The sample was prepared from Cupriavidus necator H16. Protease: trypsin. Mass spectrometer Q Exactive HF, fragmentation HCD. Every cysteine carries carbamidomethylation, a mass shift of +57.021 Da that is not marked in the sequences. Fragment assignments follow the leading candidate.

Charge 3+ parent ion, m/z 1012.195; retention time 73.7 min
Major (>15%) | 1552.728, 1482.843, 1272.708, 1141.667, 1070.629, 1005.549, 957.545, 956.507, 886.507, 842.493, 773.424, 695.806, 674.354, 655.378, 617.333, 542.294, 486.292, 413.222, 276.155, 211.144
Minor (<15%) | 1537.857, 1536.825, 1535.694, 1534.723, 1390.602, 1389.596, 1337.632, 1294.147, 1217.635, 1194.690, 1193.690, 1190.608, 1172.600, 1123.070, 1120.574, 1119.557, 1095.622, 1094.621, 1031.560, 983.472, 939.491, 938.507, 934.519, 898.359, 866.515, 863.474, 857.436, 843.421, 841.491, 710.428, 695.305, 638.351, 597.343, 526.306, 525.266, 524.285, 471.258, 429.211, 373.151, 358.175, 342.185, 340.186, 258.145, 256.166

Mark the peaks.
  276.155 y2+
  486.292 y4+
  617.333 y5+
  674.354 y6+
  773.424 y7+
  886.507 y8+
  957.545 y9+
  1070.629 y10+
  1141.667 y11+
  1272.708 y12+
  1482.843 y14+
  256.166 b3+
  471.258 b5+
  542.294 b6+
  655.378 b7+
  857.436 b9+
  956.507 b10+
  1190.608 b12+
  1337.632 b13+
  1552.728 b16+
  258.145 y2-H2O+
  524.285 b6-H2O+
  525.266 b6-NH3+
  638.351 b7-NH3+
  1172.600 b12-H2O+
  1534.723 b16-H2O+
  1535.694 b16-NH3+
  211.144 internal-PI
  340.186 internal-PIE
  342.185 internal-PIM
  358.175 internal-AATN
  413.222 internal-PIMA
  526.306 internal-PIMAL
  597.343 internal-PIMALA

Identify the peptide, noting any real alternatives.
IAATNAISDVYAM[Oxidation]GGTPIMALALVGMPIEK
Probability: 99%

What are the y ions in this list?
y2, y4, y5, y6, y7, y8, y9, y10, y11, y12 and y14.

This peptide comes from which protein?
Selenide, water dikinase (selD, Q0K4H9), residues 86 to 115.